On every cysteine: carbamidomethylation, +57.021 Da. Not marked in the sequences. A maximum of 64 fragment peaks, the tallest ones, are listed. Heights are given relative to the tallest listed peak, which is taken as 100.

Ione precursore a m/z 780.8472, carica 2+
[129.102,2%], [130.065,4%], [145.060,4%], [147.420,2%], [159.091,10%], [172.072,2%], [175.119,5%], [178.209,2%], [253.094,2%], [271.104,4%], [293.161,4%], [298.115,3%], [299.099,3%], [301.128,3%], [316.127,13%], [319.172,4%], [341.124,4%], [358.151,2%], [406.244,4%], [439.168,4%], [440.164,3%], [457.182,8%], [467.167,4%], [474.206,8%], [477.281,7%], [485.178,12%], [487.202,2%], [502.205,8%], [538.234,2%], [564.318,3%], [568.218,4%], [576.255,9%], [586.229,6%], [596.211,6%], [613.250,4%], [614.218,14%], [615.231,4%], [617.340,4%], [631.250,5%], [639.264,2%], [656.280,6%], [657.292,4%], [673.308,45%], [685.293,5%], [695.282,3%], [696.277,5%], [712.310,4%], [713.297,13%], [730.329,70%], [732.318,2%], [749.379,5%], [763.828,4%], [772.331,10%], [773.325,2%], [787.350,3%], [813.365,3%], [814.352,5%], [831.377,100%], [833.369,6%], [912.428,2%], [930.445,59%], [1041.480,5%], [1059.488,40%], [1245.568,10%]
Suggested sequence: GSGNWEVTGPPCGSR
Probability: 0.99
Lower-ranked matches: nothing close
PTMs: only the fixed ones | Elemental formula: C64H97N21O23S | Calculated monoisotopic mass: 1559.6787 Da | Intensity explained: 48% | Bond coverage: 8 of 14 | Residues the ladder does not order: G1-S2, G3-N4, V7-G9, P11-C12, G13-S14
Annotation:
  145.060 b2
  159.091 immonium W
  172.072 int. GN
  175.119 y1
  298.115 b4-H2O
  299.099 b4-NH3
  301.128 int. NW
  316.127 b4
  319.172 y3
  358.151 int. GNW
  474.206 a5
  485.178 b5-NH3
  502.205 b5
  576.255 y5
  614.218 b6-NH3
  615.231 b6-NH3 13C
  631.250 b6
  656.280 y6-NH3
  657.292 y6-NH3 13C
  673.308 y6
  712.310 b7-H2O
  772.331 prec-NH3 2+
  912.428 y9-H2O
  930.445 y9
  1041.480 y10-H2O
  1059.488 y10
  1245.568 y11

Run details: Sample conditions: run type: standard; material: synthetic tryptic peptide pool. Acquisition details: instrument Orbitrap Fusion ETD, fragmentation HCD. These are synthetic peptides, not a digest.